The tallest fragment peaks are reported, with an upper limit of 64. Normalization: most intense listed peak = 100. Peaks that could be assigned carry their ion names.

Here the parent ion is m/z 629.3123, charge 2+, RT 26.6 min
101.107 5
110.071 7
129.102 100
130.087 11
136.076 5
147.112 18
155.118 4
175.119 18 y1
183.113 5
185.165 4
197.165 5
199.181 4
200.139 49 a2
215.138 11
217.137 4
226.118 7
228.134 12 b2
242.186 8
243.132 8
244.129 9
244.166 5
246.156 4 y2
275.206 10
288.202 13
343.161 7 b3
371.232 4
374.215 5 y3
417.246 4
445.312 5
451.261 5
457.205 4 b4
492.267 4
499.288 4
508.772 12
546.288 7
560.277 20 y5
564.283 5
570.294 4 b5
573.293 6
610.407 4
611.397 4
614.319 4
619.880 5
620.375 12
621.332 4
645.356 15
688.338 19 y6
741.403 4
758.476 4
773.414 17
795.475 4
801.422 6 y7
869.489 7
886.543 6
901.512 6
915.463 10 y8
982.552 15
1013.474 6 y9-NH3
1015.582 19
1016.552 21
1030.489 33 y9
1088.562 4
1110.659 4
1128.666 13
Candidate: NIDNLQGEQAR [very high]
Modified residues: none | Molecular formula: C50H84N18O20 | Monoisotopic mass: 1256.6109 Da | Mass error: -0.7 ppm | Intensity explained: 29% | Backbone bonds with an ion: 8 of 10 | Protein match: Cationic amino acid transporter C-terminal domain-containing protein (A0A7M7G875) | Taxon: Nasonia vitripennis | Observed mass: 1256.610 Da | Residues the ladder does not order: N1-I2, G7-E8
Likely interfering peptide: KLEQEIAGLKK (2+), giving y1 147.112, b2 242.186, y2 275.206, b3 371.232, y4 445.312, b4 499.288, y7 758.476, b9 982.552, y9 1015.582, b10 1110.659, y10 1128.666

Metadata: Derived from Nasonia vitripennis. Proteins were digested with trypsin. Instrument of acquisition: Q Exactive HF.